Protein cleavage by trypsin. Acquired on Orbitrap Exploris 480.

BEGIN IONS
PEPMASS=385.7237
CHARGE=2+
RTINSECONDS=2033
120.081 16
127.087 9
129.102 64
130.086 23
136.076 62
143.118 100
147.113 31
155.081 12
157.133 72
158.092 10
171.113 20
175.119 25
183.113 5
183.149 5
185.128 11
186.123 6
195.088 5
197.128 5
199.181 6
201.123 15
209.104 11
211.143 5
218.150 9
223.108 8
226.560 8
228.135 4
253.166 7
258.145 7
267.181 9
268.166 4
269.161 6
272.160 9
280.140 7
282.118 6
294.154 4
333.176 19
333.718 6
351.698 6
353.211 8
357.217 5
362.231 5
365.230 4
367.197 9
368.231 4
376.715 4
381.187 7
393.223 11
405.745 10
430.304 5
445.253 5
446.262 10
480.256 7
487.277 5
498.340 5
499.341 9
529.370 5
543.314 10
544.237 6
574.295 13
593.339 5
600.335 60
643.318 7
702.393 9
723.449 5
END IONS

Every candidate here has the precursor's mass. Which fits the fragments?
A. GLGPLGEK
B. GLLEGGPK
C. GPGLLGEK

Result: A, GLGPLGEK.

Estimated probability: 99%
Ion assignments:
  129.10 y(1)-H2O
  130.09 y(1)-NH3
  143.12 a(2)
  147.11 y(1)
  171.11 b(2)
  228.14 b(3)
  258.15 y(2)-H2O
  268.17 internal LGP
  272.16 y(5)(2+)
  333.18 y(3)
  357.22 y(7)(2+)
  376.72 parent-H2O(2+)
  446.26 y(4)
  543.31 y(5)
  600.34 y(6)